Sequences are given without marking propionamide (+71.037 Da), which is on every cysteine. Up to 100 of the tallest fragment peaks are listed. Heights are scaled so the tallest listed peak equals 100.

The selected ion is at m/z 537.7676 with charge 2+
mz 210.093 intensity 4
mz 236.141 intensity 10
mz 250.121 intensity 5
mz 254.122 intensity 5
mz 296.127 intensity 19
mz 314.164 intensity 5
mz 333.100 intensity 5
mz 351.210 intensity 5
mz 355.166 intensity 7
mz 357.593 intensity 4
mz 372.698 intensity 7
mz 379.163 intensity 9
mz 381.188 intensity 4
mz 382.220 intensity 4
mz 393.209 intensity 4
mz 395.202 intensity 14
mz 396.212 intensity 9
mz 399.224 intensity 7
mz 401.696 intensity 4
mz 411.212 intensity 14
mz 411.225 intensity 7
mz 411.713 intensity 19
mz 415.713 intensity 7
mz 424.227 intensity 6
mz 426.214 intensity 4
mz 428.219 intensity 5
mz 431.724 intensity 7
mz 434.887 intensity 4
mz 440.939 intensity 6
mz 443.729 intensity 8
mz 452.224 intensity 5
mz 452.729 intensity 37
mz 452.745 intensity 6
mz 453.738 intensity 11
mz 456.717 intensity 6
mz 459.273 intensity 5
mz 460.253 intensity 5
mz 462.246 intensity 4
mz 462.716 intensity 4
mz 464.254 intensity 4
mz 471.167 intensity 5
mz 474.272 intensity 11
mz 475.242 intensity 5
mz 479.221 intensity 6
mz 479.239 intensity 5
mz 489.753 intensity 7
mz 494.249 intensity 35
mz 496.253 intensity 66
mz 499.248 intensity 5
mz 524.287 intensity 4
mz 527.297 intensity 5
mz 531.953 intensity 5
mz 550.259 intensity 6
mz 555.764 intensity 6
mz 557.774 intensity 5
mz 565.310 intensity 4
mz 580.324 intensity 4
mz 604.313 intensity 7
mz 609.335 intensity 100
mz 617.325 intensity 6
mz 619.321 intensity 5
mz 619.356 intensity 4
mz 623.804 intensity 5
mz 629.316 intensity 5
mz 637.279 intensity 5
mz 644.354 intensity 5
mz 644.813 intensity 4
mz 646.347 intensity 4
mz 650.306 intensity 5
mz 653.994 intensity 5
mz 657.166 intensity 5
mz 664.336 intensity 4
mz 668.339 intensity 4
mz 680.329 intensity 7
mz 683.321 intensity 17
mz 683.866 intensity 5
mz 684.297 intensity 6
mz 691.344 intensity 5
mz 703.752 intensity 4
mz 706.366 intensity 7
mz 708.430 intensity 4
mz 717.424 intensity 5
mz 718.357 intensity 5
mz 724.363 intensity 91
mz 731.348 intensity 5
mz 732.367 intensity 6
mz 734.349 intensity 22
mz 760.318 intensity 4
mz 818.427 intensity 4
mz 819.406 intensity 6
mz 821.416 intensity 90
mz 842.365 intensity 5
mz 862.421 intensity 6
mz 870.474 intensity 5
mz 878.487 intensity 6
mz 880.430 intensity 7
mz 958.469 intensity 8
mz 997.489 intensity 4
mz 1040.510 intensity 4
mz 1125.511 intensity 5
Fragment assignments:
395.202,b4
680.329,b7
431.724,y8-H2O 2+
880.430,y8
424.227,a5
862.421,y8-H2O
452.224,b5
565.310,b6
Best hit: GHVTGIDM[Oxidation]TK - highly likely, 90%
Elemental formula: C44H75N13O16S; Error: +2.9 ppm; Bonds covered: 5 of 9; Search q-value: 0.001; Stretches of unproven order: G1-H2, V3-T4, M8-K10

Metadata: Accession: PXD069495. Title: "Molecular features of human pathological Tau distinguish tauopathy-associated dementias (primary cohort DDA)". Organism: Homo sapiens. Recorded for this sample: material: cerebral cortex; clinical group: Alzheimer disease; extract: sarkosyl-insoluble fraction. Proteins were proteolysed with trypsin. Source instrument: timsTOF Pro.